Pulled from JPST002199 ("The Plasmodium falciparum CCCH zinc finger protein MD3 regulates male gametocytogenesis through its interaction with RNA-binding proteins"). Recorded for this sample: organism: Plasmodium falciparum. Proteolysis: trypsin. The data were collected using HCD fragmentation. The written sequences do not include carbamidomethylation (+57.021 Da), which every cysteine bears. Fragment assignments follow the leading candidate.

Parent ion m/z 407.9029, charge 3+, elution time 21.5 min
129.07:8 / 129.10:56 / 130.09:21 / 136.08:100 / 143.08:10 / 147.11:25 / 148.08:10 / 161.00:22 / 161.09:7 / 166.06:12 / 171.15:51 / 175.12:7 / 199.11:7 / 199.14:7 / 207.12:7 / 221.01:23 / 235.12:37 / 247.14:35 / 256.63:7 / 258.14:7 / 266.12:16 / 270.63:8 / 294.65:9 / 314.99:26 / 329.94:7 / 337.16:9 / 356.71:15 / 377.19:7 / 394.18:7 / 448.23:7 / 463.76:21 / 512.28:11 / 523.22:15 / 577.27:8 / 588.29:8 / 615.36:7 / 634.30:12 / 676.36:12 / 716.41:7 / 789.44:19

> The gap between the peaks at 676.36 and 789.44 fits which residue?
A gap of 113.08 fits leucine or isoleucine (L/I), residue mass 113.08.

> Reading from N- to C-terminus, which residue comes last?
It is lysine (K).

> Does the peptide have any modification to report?
Nope.

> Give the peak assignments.
y1 at 147.11; y6 at 676.36; y7 at 789.44; y8^2 at 463.76; y9^2 at 512.28; b2 at 199.14; y1-18 at 129.10; y1-17 at 130.09; y2-17 at 258.14; a2 at 171.15

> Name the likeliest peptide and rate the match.
1. VVPHINSSLQK: firm

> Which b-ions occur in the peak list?
b2.

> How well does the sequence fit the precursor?
The error is -0.7 ppm, given a calculated m/z of 407.9032.